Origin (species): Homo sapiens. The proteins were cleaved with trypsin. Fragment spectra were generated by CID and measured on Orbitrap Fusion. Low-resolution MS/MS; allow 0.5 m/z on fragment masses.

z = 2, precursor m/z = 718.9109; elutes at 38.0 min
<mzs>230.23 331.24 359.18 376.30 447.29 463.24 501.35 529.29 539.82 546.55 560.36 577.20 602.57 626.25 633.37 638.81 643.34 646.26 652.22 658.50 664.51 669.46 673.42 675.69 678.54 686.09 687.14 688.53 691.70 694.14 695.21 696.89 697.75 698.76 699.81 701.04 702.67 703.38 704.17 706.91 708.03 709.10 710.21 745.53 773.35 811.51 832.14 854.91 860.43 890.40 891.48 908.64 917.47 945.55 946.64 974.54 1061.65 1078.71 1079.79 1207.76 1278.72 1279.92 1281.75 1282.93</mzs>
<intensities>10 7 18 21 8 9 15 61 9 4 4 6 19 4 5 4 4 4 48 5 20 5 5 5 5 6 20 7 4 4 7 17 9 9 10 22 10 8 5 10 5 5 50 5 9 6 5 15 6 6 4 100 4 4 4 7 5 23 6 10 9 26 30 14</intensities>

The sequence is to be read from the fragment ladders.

With m/z 718.9109 and charge 2+, the precursor has a neutral mass of 1435.807 Da.

y ions: C-terminus first, starting mass water plus a proton (19.018):
y1 376.30: +357.28 = K(+229.16)
y2 463.24: +86.94 = S
y3 577.20: +113.96 = N
y4 664.51: +87.31 = S
y5 811.51: +147.00 = F
y6 908.64: +97.13 = P
y? 1078.71: +170.07 = tentatively A + V, or G + L/I, order unknown
Gap between the last y ion and the whole peptide (MH+): 358.10 = E with the terminal +229.16

From the N-terminus, the b series, with one proton (1.007) as its origin:
b1 359.18: +358.17 = E with the terminal +229.16
b? 529.29: +170.11 = tentatively A + V, or G + L/I, order unknown
b? 626.25: +96.96 = P
b? 773.35: +147.10 = F
b? 860.43: +87.08 = S
b? 974.54: +114.11 = N
Spacing between the final b ion and MH+ minus water: 444.26 = tentatively K(+229.16) + S, order unknown

That gives (+229.16)-E<gap 170.11>PFSNSK(+229.16); these steps do not settle the rest.

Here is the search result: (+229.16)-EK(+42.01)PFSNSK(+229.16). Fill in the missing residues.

K(+42.01) weighs 170.106, for the gap of 170.11.
The whole peptide comes to 1435.808 Da, against 1435.807 measured.

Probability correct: 99%
Fragment ions:
- 908.64: y6
- 529.29: b2
- 710.21: p-H2O^2
- 1078.71: y7
- 376.30: y1
- 664.51: y4
- 359.18: b1
- 501.35: a2
- 773.35: b4
- 539.82: y7^2
- 463.24: y2
- 331.24: a1
- 974.54: b6
- 890.40: y6-H2O
- 577.20: y3
- 811.51: y5
- 860.43: b5
- 1079.79: y7 isotope
- 745.53: a4
- 646.26: y4-H2O
- 626.25: b3
- 560.36: y3-NH3